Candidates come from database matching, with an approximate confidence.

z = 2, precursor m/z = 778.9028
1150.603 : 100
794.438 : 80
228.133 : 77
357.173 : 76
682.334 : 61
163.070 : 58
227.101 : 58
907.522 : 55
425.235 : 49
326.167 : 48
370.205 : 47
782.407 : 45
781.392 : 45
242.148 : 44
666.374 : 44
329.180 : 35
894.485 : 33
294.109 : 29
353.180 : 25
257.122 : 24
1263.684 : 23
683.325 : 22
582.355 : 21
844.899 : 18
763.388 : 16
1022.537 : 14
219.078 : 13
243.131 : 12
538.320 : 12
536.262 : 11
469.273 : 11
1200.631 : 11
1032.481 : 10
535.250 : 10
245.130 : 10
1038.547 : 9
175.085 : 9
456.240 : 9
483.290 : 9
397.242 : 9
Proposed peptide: GGLEPEVVLQQLMSG, 99%
Modified residues: none | Chemical formula: C67H113N17O23S | Precursor mass error: -0.4 ppm | Matched intensity: 59% | Bonds covered: 8 of 14 | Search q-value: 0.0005 | From protein: Serine/threonine-protein kinase/endoribonuclease IRE2 (ERN2, Q76MJ5) | Residues: 610-624 | Taxon: Homo sapiens | Precursor neutral mass: 1555.791 Da | Stretches of unproven order: G1-L3, P5-V7, V8-L9, S14-G15
Peak identities: 163.07 y2; 228.13 b3; 294.11 y3; 326.17 internal PEV; 329.18 a4; 357.17 b4; 370.21 internal LQQ; 425.24 internal PEVV; 469.27 internal VLQQ; 483.29 internal LQQL; 535.25 y5; 538.32 internal PEVVL; 666.37 internal PEVVLQ; 682.33 b7; 763.39 b8-H2O; 894.49 b9; 1022.54 b10; 1150.60 b11; 1200.63 y11; 1263.68 b12

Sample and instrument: The sample was obtained from Homo sapiens. Conditions of this sample: strain: LS174T; material: colon epithelial cell line. For digestion, trypsin was used. Run on Q Exactive. Peaks come from MaxQuant's processed lists, in which most multiply charged fragments are given as 1+.